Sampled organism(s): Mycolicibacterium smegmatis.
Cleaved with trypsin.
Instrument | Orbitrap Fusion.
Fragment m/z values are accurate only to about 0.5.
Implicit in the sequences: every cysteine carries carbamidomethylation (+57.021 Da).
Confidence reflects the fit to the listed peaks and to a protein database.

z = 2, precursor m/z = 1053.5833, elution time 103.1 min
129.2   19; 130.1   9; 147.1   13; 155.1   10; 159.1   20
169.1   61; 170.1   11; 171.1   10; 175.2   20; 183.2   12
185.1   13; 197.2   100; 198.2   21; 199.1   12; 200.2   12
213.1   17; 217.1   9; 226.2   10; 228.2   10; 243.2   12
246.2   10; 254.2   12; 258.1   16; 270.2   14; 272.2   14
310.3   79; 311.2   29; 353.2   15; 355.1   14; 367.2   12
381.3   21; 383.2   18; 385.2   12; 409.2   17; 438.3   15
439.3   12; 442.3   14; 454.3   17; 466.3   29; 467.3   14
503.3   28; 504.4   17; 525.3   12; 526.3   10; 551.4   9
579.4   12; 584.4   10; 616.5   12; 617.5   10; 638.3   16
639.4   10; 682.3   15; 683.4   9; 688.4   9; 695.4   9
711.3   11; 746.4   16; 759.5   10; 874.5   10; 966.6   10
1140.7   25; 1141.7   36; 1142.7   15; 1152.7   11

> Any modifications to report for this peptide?
No.

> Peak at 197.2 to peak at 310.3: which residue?
Gap: 113.1 | Match: leucine or isoleucine (L/I) | Residue mass: 113.1

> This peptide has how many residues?
Its length is 21 residues.

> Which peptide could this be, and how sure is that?
PVIVGIDGSQPAVDAAIWAVK, confident, 99%

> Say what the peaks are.
197.2 -> b2 | 310.3 -> b3 | 169.1 -> a2 | 466.3 -> b5 | 503.3 -> y4 | 1140.7 -> y11 | 381.3 -> a4 | 159.1 -> immonium W | 129.2 -> y1-H2O | 409.2 -> b4 | 438.3 -> a5 | 147.1 -> y1 | 616.5 -> y5 | 579.4 -> b6 | 246.2 -> y2 | 966.6 -> b10 | 228.2 -> y2-H2O | 551.4 -> a6

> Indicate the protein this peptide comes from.
Universal stress protein family protein (MSMEG_5245, A0R2V3), residues 6 to 26.

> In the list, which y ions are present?
y1, y2, y4, y5 and y11.

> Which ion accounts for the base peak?
Assignment for m/z 197.2: b2, i.e. the first 2 residues (PV), charge 1+.

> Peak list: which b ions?
b2, b3, b4, b5, b6 and b10.